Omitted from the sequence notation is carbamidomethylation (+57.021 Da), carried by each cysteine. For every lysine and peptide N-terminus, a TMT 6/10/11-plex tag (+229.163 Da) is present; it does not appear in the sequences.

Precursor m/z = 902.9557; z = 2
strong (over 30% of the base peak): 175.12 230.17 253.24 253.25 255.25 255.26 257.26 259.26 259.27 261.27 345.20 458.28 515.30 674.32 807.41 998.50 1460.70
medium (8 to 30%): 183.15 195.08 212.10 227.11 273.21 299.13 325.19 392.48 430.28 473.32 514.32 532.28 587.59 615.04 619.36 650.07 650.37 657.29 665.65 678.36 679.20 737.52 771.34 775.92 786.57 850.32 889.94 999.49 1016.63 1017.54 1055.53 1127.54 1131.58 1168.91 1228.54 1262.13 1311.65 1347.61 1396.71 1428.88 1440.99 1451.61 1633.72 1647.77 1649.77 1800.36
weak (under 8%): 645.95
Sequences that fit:
1. DLGYEPINPNSNSR: high
Modified residues: only the fixed ones | Elemental formula: C74[13C]4H122N21[15N]O27 | Theoretical neutral mass: 1803.8954 Da | Share of listed intensity explained: 41% | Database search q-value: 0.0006 | Protein: Methyltransferase FkbM domain-containing protein (MGAL_10B079460, A0A8B6DT32) | Precursor neutral mass: 1803.897 Da
Fragment ions: y1 at 175.12, y6 at 674.32, y9 at 998.50, y10 at 1127.54, y12 at 1347.61, y13 at 1460.70, b1 at 345.20, b2 at 458.28, b3 at 515.30, b4 at 678.36, b5 at 807.41, b7 at 1017.54, b8 at 1131.58, y6-NH3 at 657.29, y7-NH3 at 771.34, a2 at 430.28, internal-PNS at 299.13, internal-PIN at 325.19, intact tag at 230.17

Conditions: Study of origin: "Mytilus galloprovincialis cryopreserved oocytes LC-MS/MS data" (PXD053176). The analysed material came from Mytilus galloprovincialis. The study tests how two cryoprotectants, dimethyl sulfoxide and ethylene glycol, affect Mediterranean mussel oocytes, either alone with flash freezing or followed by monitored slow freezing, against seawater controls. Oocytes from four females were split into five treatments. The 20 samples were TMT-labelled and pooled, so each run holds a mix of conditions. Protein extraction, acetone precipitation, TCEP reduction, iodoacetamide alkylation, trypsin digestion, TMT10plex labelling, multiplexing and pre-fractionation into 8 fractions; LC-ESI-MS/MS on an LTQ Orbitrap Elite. Sample details: material: oocytes; multiplexed conditions: seawater control, DMSO 1.5 M, ethylene glycol 1.5 M, each cryoprotectant with flash freezing or monitored slow freezing; fraction: 2. The proteins underwent trypsin digestion. Instrument used: LTQ Orbitrap Elite.